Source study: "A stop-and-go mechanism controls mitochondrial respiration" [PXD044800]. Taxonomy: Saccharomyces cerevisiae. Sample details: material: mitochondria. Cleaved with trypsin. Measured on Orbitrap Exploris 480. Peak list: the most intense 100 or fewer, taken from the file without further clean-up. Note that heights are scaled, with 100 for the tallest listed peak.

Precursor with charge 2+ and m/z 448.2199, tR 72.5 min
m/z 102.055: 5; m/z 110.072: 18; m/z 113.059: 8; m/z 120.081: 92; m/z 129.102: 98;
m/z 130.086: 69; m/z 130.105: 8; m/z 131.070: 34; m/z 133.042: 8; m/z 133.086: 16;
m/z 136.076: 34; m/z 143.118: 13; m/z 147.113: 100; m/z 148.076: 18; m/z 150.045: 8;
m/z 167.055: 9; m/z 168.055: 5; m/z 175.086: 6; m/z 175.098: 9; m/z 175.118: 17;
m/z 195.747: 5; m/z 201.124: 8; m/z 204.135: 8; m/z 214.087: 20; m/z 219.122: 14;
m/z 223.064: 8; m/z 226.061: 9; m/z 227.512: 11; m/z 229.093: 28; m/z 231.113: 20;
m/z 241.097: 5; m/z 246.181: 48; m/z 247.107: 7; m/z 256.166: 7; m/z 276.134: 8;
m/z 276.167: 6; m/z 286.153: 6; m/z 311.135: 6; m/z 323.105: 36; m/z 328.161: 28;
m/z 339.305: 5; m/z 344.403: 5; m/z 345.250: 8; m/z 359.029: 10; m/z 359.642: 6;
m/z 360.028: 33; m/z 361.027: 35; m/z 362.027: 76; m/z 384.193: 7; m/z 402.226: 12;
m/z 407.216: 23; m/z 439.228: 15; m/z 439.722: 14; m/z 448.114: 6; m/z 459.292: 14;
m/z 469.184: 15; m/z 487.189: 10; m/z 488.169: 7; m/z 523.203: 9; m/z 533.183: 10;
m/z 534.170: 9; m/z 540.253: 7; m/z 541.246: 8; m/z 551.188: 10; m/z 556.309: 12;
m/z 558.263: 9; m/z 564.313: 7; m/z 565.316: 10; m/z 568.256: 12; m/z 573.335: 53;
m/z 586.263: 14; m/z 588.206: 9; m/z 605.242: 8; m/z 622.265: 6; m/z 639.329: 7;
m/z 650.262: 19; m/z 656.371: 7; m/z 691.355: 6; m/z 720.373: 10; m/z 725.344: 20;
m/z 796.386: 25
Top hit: (+27.99)-FM(+15.99)NNVVK (probable)
Modifications: formylation on the N-terminus and oxidation on M2; Calculated mass: 894.4269 Da; Error: -1.9 ppm; Intensity explained: 46%; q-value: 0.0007; Source protein: D-lactate dehydrogenase [cytochrome] 1, mitochondrial (DLD1, P32891); Protein positions: 206-212; Order not fixed by the main ion series: none
Ions assigned: y1 147.113, y1-H2O 129.102, immonium F 120.081, y1-NH3 130.086, y5 573.335, y2 246.181, b2 323.105, internal NNV 328.161, b5 650.262, a1 148.076, b5-CH4SO 586.263, y4 459.292, y5-NH3 556.309, b4 551.188, y6 720.373, b4-H2O 533.183, b4-NH3 534.170, y1-H2O isotope 130.105, y3 345.250, y6-CH4SO 656.371, a5 622.265